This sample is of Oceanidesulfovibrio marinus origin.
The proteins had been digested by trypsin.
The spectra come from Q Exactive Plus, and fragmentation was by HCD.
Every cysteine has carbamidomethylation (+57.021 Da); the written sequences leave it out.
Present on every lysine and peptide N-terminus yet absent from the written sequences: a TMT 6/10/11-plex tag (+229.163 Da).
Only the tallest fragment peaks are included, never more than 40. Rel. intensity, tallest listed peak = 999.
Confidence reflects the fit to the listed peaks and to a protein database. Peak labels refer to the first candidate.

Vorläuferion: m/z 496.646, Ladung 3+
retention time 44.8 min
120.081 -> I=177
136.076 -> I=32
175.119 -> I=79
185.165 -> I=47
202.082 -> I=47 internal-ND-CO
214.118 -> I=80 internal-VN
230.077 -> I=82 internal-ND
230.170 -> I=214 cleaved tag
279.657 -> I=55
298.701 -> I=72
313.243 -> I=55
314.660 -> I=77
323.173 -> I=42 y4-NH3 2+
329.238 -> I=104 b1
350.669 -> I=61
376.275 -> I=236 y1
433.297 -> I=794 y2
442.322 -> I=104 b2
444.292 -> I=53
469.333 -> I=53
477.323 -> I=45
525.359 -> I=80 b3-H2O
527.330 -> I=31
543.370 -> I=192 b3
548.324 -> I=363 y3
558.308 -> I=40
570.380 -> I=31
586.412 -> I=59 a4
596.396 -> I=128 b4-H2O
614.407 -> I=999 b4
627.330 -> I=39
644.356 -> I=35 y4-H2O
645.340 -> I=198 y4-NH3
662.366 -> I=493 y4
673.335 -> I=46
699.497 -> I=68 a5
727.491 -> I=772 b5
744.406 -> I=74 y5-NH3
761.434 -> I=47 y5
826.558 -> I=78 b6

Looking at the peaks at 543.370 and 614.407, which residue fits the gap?
The match is alanine (A): gap 71.037, residue mass 71.037.

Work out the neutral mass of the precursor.
By the relation M = (m/z − 1.00728) × 3, M is 1486.916 Da.

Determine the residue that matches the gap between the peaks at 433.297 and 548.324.
The two peaks differ by 115.027; this matches aspartate (D), residue mass 115.027.

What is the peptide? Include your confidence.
{"VLTALVNDGK": "99%"}

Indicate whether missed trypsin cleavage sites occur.
Missed sites: 0.

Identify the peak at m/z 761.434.
The peak at m/z 761.434 is assigned to y5, which represents the last 5 residues (VNDGK), charge 1+.